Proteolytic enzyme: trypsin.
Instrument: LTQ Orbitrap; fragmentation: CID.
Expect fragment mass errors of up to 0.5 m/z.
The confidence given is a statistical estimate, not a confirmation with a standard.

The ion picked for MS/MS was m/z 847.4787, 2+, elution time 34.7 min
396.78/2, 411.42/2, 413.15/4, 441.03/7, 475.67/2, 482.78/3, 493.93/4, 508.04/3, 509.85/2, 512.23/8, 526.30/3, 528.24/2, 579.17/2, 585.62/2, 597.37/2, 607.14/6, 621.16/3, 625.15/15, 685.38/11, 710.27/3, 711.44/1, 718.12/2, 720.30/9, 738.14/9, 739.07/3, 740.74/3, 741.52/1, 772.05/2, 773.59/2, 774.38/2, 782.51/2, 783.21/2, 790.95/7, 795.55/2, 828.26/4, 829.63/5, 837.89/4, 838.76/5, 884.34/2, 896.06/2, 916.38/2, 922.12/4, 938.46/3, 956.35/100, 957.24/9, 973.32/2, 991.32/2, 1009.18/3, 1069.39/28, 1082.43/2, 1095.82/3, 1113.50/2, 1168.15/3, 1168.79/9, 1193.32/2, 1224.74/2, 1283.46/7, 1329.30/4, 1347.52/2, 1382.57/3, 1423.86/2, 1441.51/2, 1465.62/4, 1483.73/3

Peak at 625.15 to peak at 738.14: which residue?
The spacing of 112.99 matches leucine or isoleucine (L/I), whose residue mass is 113.08.

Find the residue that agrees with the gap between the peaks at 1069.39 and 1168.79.
The spacing of 99.40 matches valine (V), whose residue mass is 99.07.

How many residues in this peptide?
Its length is 17 residues.

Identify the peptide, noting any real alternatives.
IPTVDVLPSSPSGPLSK [secure]

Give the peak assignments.
508.04 [b5-H2O] | 607.14 [b6-H2O] | 625.15 [b6] | 685.38 [y7] | 710.27 [a7] | 720.30 [b7-H2O] | 738.14 [b7] | 739.07 [b7 isotope] | 790.95 [y16 2+] | 938.46 [y10-H2O] | 956.35 [y10] | 957.24 [y10 isotope] | 991.32 [b10-H2O] | 1069.39 [y11] | 1168.79 [y12] | 1193.32 [b12] | 1283.46 [y13] | 1347.52 [b14] | 1382.57 [y14] | 1465.62 [y15-H2O] | 1483.73 [y15]

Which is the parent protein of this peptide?
PTS system glucitol/sorbitol-specific IIC component (C8U37_11151, A0A2T5IJG2), residues 86 to 102.

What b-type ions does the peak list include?
b6, b7, b12 and b14.